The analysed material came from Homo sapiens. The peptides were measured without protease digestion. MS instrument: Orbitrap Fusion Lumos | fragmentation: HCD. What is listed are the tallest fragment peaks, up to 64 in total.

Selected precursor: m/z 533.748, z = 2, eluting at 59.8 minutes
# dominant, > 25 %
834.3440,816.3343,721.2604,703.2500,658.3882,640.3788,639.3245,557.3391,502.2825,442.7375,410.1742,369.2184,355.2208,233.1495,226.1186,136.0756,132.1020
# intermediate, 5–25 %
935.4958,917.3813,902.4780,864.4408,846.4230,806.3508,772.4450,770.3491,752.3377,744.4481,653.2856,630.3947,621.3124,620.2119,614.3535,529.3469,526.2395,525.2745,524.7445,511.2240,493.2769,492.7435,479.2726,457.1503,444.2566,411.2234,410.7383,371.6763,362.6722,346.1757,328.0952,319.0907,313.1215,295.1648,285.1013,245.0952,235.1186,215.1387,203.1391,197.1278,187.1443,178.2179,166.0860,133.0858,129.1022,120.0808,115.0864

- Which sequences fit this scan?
  1. M(ox)HGDYTLTL | high, 99%

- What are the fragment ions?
  y1 132.1020, Y immonium 136.0756, y2-18 215.1387, y2 233.1495, b2 285.1013, b4 457.1503, parent-18^2+ 524.7445, b5 620.2119, b6-18 703.2500, b6 721.2604, b7-64 770.3491, a7 806.3508, b7-18 816.3343, b7 834.3440, b8-18 917.3813

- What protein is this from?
  Phosphatidylinositol 3-kinase regulatory subunit alpha (PIK3R1, P27986), residues 364 to 372.